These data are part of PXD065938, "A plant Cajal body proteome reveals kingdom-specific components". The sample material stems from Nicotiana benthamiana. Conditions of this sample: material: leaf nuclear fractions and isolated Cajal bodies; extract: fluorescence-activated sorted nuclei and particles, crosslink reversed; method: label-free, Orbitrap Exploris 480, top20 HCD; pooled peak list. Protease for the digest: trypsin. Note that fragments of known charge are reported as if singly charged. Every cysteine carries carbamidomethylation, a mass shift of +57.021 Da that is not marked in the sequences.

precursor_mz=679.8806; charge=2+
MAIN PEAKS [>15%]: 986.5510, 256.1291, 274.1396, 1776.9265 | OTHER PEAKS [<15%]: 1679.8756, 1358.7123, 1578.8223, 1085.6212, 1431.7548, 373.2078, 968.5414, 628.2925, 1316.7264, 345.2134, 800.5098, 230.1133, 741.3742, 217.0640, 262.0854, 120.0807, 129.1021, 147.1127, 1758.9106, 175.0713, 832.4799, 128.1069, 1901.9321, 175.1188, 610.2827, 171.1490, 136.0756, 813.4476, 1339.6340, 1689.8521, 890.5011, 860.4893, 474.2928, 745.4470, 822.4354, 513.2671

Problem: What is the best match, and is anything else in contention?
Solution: SSVVPGSSALDLVK (99%)

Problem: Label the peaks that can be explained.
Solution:
129.10 → y(1)-H2O+
147.11 → y(1)+
175.07 → b(2)+
256.13 → b(3)-H2O+
274.14 → b(3)+
345.21 → a(4)+
373.21 → b(4)+
474.29 → y(4)+
513.27 → internal PGSSAL
745.45 → y(7)+
832.48 → y(8)+
968.54 → y(10)-H2O+
986.55 → y(10)+
1085.62 → y(11)+

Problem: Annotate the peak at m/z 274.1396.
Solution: The identity of the m/z 274.1396 peak is b(3)+: the first 3 residues (SSV), charge 1+.

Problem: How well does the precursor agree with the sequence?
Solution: With a calculated m/z of 679.8799, the error comes to +1.0 ppm.

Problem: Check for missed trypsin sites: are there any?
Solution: Missed cleavages: none.